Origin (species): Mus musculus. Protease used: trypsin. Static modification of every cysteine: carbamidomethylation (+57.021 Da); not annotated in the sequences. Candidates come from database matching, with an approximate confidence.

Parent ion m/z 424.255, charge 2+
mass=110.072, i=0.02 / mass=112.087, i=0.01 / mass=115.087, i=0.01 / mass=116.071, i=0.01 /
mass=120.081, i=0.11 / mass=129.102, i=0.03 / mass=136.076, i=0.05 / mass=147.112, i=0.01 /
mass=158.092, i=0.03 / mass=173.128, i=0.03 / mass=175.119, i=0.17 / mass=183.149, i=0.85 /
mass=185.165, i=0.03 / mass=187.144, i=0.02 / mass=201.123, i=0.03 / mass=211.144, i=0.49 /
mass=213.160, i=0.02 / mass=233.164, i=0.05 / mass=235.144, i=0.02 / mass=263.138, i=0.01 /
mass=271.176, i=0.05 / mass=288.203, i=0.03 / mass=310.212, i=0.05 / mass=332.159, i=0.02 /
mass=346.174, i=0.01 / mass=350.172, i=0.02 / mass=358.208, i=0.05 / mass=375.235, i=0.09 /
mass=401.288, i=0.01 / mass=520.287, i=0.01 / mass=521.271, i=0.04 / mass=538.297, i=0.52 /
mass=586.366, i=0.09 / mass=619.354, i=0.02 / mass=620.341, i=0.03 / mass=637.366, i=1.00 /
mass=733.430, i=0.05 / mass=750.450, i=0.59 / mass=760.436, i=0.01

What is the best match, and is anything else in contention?
* PLVYSLR 99%

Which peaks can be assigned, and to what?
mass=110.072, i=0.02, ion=? / mass=112.087, i=0.01, ion=immonium R-NH3 / mass=115.087, i=0.01, ion=? / mass=116.071, i=0.01, ion=? /
mass=120.081, i=0.11, ion=? / mass=129.102, i=0.03, ion=? / mass=136.076, i=0.05, ion=immonium Y / mass=147.112, i=0.01, ion=? /
mass=158.092, i=0.03, ion=y(1)-NH3 / mass=173.128, i=0.03, ion=internal SL-CO / mass=175.119, i=0.17, ion=y(1) / mass=183.149, i=0.85, ion=a(2) /
mass=185.165, i=0.03, ion=internal LV-CO / mass=187.144, i=0.02, ion=? / mass=201.123, i=0.03, ion=internal SL / mass=211.144, i=0.49, ion=b(2) /
mass=213.160, i=0.02, ion=internal LV / mass=233.164, i=0.05, ion=? / mass=235.144, i=0.02, ion=internal VY-CO / mass=263.138, i=0.01, ion=internal VY /
mass=271.176, i=0.05, ion=y(2)-NH3 / mass=288.203, i=0.03, ion=y(2) / mass=310.212, i=0.05, ion=b(3) / mass=332.159, i=0.02, ion=internal VYS-H2O /
mass=346.174, i=0.01, ion=? / mass=350.172, i=0.02, ion=internal VYS / mass=358.208, i=0.05, ion=y(3)-NH3 / mass=375.235, i=0.09, ion=y(3) /
mass=401.288, i=0.01, ion=? / mass=520.287, i=0.01, ion=y(4)-H2O / mass=521.271, i=0.04, ion=y(4)-NH3 / mass=538.297, i=0.52, ion=y(4) /
mass=586.366, i=0.09, ion=? / mass=619.354, i=0.02, ion=y(5)-H2O / mass=620.341, i=0.03, ion=y(5)-NH3 / mass=637.366, i=1.00, ion=y(5) /
mass=733.430, i=0.05, ion=y(6)-NH3 / mass=750.450, i=0.59, ion=y(6) / mass=760.436, i=0.01, ion=?

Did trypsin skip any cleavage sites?
No site was missed.

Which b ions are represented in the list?
b2 and b3.